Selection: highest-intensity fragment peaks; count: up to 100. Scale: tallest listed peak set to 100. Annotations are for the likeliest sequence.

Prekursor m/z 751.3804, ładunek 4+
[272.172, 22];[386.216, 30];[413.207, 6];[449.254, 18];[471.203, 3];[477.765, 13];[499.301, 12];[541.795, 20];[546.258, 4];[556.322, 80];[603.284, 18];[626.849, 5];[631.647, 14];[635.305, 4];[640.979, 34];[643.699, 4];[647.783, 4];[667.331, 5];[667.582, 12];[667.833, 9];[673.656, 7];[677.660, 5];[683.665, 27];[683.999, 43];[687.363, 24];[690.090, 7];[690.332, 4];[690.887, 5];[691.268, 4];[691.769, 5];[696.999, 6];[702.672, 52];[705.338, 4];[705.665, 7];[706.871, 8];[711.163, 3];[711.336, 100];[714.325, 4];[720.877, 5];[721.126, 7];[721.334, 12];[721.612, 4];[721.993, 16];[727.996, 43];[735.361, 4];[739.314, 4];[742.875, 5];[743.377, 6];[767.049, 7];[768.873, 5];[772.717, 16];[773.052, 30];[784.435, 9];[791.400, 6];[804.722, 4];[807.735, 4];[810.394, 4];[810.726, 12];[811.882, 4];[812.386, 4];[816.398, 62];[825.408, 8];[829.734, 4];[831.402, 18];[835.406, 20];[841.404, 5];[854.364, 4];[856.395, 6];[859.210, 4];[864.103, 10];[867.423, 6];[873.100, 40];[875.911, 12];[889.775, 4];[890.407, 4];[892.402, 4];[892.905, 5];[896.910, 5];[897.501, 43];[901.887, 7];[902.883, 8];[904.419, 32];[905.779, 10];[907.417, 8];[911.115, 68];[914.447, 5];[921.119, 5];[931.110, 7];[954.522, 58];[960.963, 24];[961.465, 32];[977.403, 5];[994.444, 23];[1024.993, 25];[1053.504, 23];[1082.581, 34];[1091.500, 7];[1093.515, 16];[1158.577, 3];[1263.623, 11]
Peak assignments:
y5	556.322
b28+++	911.115
b25+++	816.398
y9	954.522
b22+++	702.672
y8	897.501
b21+++ isotope	683.999
b27+++	873.100
y10	1082.581
b20+++	640.979
b20++ isotope	961.465
b19++	904.419
b24+++ isotope	773.052
y3	386.216
b21+++	683.665
b21++	1024.993
b20++	960.963
y6	687.363
b10-H2O	994.444
b22++	1053.504
y2	272.172
b26+++	835.406
y10++	541.795
b19+++	603.284
y8++	449.254
b23-NH3++	1093.515
b24+++	772.717
y9++	477.765
y4	499.301
b18++	875.911
y12++	626.849
b17++ isotope	812.386
b17++	811.882
b24++	1158.577
Shortlist:
1) GM[+15.9949]QGPPHPHGIQGGPASQGIQGPLMGLNPR: 85%
PTMs: oxidation on M2; Chemical formula: C128H204N42O38S2; Calculated monoisotopic mass: 3001.4763 Da; Precursor error: +5.4 ppm; Backbone bonds with an ion: 11 of 29; Neutral mass: 3001.492 Da

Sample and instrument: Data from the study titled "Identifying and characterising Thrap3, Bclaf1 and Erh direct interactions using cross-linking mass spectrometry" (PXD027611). Sample species: Mus musculus. The sample: strain: mouse embryonic stem cells; material: nuclear extract; treatment: DSSO cross-linking; extract: anti-ARID1A immunoprecipitation, high-pH reversed-phase fractionated. Proteins were subjected to digestion with trypsin. MS instrument: Orbitrap Fusion Lumos | fragmentation: CID.